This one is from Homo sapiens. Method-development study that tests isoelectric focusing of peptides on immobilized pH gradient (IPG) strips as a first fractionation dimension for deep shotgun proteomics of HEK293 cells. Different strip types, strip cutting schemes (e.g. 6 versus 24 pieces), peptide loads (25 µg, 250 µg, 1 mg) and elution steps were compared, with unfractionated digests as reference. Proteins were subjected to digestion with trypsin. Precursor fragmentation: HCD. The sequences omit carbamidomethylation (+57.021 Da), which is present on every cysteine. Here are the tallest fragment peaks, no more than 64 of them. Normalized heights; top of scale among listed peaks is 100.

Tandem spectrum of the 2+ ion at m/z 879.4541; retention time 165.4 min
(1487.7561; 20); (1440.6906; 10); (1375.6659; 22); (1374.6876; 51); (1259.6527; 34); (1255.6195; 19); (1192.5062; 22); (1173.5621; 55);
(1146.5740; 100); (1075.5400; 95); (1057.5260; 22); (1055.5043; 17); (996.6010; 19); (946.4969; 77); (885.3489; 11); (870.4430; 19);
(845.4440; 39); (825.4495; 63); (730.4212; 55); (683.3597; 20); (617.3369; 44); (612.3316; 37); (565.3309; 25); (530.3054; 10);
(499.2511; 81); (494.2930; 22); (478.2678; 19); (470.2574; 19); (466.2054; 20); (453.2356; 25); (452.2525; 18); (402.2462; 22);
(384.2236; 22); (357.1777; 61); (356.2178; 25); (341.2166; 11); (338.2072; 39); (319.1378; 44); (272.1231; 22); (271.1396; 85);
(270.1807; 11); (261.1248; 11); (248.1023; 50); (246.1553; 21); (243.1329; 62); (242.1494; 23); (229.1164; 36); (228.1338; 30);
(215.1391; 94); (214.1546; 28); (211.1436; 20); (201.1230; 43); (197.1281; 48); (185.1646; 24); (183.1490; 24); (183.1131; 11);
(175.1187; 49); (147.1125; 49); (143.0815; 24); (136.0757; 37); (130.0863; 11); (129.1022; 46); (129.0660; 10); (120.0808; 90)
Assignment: [+43.0058]-VQLDLAETDLSQGVAR
ID confidence: high
Other candidates: none in contention
Formula: C73H124N22O28
Monoisotopic mass: 1756.8955 Da
From protein: Extended synaptotagmin-1 (ESYT1, Q9BSJ8)
Precursor neutral mass: 1756.894 Da
Order not shown by the fragments: G13-V14
Peak identities: [(143.0815, "b(1)"), (175.1187, "y(1)"), (183.1131, "int. LS-H2O"), (201.1230, "int. LS"), (214.1546, "int. QL-CO"), (228.1338, "int. GVA"), (229.1164, "int. LD"), (242.1494, "int. QL"), (246.1553, "y(2)"), (271.1396, "b(2)"), (357.1777, "int. QLD"), (384.2236, "b(3)"), (402.2462, "y(4)"), (470.2574, "int. QLDL"), (499.2511, "b(4)"), (530.3054, "y(5)"), (612.3316, "b(5)"), (617.3369, "y(6)"), (730.4212, "y(7)"), (845.4440, "y(8)"), (870.4430, "precursor-H2O++"), (946.4969, "y(9)"), (1057.5260, "y(10)-H2O"), (1075.5400, "y(10)"), (1146.5740, "y(11)"), (1259.6527, "y(12)"), (1374.6876, "y(13)"), (1487.7561, "y(14)")]